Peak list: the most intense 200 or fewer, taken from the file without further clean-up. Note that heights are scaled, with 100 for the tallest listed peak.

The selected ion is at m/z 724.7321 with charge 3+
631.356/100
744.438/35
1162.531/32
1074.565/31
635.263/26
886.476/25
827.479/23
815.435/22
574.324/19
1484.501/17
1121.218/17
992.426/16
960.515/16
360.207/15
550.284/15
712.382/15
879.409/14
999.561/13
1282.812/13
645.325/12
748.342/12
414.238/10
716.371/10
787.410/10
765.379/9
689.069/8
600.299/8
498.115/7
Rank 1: VGLDM(+15.99)LVAALVNDTIGTLAGGR, probability 90%
Intensity explained: 56%; Observed mass: 2171.174 Da
Identified fragments: 574.32 y6, 631.36 y7, 744.44 y8, 960.52 y10, 1074.57 y11, 645.33 b6, 815.44 b8, 886.48 b9, 999.56 b10, 827.48 y9-H2O, 414.24 y9-H2O^2

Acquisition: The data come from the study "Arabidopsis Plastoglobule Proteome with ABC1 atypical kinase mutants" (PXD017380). Source species: Arabidopsis thaliana. Conditions of this sample: strain: Col-0; time: 2.5 weeks growth; medium: soil, 16 hour photoperiod. The digest was prepared with trypsin. The measurements were made on Q Exactive.